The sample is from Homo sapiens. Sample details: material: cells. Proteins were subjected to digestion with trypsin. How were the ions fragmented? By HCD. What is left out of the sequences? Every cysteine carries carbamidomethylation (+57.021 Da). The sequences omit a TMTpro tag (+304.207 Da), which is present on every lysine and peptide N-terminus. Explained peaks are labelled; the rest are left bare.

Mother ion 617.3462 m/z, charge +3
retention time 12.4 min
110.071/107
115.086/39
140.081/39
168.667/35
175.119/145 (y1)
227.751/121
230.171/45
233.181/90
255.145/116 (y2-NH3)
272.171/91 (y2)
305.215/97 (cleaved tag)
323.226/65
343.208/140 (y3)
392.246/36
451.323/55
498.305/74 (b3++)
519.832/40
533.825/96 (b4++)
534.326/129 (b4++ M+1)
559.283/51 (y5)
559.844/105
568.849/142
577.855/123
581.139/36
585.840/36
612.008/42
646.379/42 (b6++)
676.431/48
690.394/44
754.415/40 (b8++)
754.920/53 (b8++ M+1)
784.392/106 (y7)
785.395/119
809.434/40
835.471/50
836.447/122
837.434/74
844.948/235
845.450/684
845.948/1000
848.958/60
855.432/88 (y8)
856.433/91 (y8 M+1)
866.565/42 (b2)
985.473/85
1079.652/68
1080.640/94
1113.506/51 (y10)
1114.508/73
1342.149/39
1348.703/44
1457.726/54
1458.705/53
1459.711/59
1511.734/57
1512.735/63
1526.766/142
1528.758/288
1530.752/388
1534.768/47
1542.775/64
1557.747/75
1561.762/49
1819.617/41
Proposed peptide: KEEAPQSEAPR
Probability: 99%
PTMs: only the fixed ones; Mass error: -1.2 ppm; Bonds covered: 8 of 10; Organism: Homo sapiens; Precursor neutral mass: 1849.017 Da; Order not shown by the fragments: P5-Q6, S7-E8